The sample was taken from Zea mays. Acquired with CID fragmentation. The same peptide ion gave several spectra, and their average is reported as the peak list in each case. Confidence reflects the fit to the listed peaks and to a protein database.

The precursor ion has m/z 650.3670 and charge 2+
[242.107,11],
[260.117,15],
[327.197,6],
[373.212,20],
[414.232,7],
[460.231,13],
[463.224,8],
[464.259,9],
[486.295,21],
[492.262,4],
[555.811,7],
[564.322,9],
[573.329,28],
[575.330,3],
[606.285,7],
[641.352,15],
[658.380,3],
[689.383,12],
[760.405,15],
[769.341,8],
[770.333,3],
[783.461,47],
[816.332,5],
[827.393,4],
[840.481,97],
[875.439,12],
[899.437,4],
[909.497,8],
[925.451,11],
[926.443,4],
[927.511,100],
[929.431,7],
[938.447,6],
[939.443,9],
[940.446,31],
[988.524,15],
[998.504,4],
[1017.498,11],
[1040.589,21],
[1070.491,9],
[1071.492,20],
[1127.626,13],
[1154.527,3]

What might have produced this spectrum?
1. TASLSGPLSLPTR (prob. 0.99)

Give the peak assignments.
486.295 = y4, 573.329 = y5 +S, 783.461 = y7 +PL, 840.481 = y8 +G, 464.259 = y9^2 +S, 1040.589 = y10 +L, 1127.626 = y11 +S, 564.322 = y11^2, 260.117 = b3 +TAS, 373.212 = b4 +L, 460.231 = b5 +S, 927.511 = b10, 555.811 = y11-NH3^2, 242.107 = b3-H2O, 909.497 = b10-H2O, 641.352 = prec-H2O^2

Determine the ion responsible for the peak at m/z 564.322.
m/z 564.322 is assigned as y11^2, that is, the last 11 residues (SLSGPLSLPTR), charge 2+.

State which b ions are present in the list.
b3, b4, b5 and b10.

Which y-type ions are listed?
y4, y5, y7, y8, y9, y10 and y11.